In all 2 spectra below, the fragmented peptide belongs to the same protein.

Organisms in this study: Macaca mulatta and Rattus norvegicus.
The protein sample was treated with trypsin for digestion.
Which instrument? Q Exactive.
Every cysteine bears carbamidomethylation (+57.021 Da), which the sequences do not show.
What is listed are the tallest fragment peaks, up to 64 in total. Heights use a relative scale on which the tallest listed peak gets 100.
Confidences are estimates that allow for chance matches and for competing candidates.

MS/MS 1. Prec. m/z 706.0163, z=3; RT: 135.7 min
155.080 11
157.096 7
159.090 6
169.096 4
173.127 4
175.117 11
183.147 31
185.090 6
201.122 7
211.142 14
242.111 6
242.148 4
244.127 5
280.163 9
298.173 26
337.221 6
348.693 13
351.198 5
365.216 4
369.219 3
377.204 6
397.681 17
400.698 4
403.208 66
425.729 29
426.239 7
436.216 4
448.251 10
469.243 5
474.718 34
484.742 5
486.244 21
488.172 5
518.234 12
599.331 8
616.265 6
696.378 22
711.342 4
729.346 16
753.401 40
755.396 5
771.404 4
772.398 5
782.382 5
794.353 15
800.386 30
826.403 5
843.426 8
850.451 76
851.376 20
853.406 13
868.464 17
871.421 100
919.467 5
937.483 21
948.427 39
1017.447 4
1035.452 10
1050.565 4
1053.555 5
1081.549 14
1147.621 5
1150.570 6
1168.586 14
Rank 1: KDEWGLAAPISPGPLT[+79.9663]PMR
Confidence in the match: 99%
Annotation:
155.080  int(PG)
157.096  int(SP-CO)
159.090  imm(W)
169.096  int(AP)
173.127  int(IS-CO)
175.117  y1+
183.147  int(PI-CO)
185.090  int(SP)
201.122  int(IS)
211.142  int(PI)
242.111  int(SPG)
242.148  int(GLA)
244.127  b2+
280.163  int(PIS-H2O)
298.173  int(PIS)
348.693  y6-H3PO4++
365.216  int(PGPL)
377.204  y7-H3PO4++
397.681  y6++
400.698  b7++
403.208  y3+
425.729  y8-H3PO4++
436.216  b8++
469.243  y9-H3PO4++
474.718  y8++
484.742  b9++
486.244  y4-H3PO4+
488.172  int(DEWG)
518.234  y9++
599.331  y5-H3PO4+
616.265  b5+
696.378  y6-H3PO4+
711.342  b6-H2O+
729.346  b6+
753.401  y7-H3PO4+
782.382  b7-H2O+
794.353  y6+
800.386  b7+
843.426  a8+
850.451  y8-H3PO4+
851.376  y7+
853.406  b8-H2O+
871.421  b8+
937.483  y9-H3PO4+
948.427  y8+
1017.447  y9-H2O+
1035.452  y9+
1050.565  y10-H3PO4+
1053.555  a10+
1081.549  b10+
1147.621  y11-H3PO4+
1150.570  b11-H2O+
1168.586  b11+

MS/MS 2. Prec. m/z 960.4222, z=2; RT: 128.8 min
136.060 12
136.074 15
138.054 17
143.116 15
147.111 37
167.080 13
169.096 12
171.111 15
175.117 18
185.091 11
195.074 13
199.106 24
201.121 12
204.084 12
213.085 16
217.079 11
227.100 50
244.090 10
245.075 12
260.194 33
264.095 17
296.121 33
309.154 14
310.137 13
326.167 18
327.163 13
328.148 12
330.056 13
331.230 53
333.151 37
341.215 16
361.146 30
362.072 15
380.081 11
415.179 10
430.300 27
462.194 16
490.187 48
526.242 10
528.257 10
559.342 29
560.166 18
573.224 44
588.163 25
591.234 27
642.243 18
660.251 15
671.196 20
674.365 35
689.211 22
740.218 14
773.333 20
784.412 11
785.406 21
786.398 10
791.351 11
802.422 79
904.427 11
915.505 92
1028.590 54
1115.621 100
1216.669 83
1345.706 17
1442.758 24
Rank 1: ET[+79.9663]S[+79.9663]PETSLIQDEVALK
Confidence in the match: 99%
Annotation:
143.116  int(VA-CO)
147.111  y1+
171.111  int(VA)
199.106  int(PE-CO)
201.121  int(SL)
213.085  b2-H3PO4+
217.079  int(DE-CO)
227.100  int(PE)
244.090  int(QD)
245.075  int(DE)
260.194  y2+
310.137  int(PET-H2O)
328.148  int(PET)
331.230  y3+
380.081  b3-H3PO4+
415.179  int(PETS)
430.300  y4+
559.342  y5+
674.365  y6+
784.412  y7-H2O+
802.422  y7+
915.505  y8+
1028.590  y9+
1115.621  y10+
1216.669  y11+
1345.706  y12+
1442.758  y13+

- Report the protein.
  Microtubule-associated protein 2 (Map2, P15146, Rattus norvegicus).